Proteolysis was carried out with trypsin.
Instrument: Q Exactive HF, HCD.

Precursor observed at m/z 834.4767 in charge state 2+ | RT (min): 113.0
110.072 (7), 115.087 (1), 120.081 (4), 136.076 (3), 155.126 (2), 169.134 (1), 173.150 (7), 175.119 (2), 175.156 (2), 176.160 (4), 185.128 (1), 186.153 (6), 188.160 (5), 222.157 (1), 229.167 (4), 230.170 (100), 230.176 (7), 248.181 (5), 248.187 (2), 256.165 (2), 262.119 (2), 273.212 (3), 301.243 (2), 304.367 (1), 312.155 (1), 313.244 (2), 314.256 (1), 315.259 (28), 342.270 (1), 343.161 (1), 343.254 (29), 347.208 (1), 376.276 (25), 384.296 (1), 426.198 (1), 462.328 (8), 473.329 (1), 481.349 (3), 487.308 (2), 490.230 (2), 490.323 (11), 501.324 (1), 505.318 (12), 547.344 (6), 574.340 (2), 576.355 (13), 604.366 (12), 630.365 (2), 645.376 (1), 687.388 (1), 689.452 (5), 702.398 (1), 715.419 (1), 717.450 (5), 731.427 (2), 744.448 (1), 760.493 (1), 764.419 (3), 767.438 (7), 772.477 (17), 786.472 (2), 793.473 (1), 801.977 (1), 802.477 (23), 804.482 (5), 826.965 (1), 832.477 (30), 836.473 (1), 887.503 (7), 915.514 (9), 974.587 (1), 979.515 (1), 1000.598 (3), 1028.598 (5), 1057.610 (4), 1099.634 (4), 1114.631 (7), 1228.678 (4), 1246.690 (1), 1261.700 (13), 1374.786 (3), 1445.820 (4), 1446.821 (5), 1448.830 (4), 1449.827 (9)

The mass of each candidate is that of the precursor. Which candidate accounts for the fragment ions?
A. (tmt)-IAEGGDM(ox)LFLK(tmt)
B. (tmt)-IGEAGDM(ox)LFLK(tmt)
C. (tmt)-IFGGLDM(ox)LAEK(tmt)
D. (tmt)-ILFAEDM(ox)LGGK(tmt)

C, that is, (tmt)-IFGGLDM(ox)LAEK(tmt). b and y ions matched: 2 for A, 2 for B, 11 for C and 3 for D.

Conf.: firm
Marked peaks: imm F at 120.08, whole tag at 230.17, internal FGG at 262.12, a1 at 315.26, internal GGLD at 343.16, b1 at 343.25, y1 at 376.28, a2 at 462.33, y2-H2O at 487.31, b2 at 490.32, y2 at 505.32, b3 at 547.34, y3 at 576.36, b4 at 604.37, a5 at 689.45, b5 at 717.45, y5-CH4SO at 772.48, precursor-CH4SO++ at 802.48, a6 at 804.48, b6 at 832.48, y5 at 836.47, y6-CH4SO at 887.50, b7-CH4SO at 915.51, b7 at 979.52, b8-CH4SO at 1028.60, y8-CH4SO at 1057.61, b9-CH4SO at 1099.63, y9-CH4SO at 1114.63, b10-CH4SO at 1228.68, y10-CH4SO at 1261.70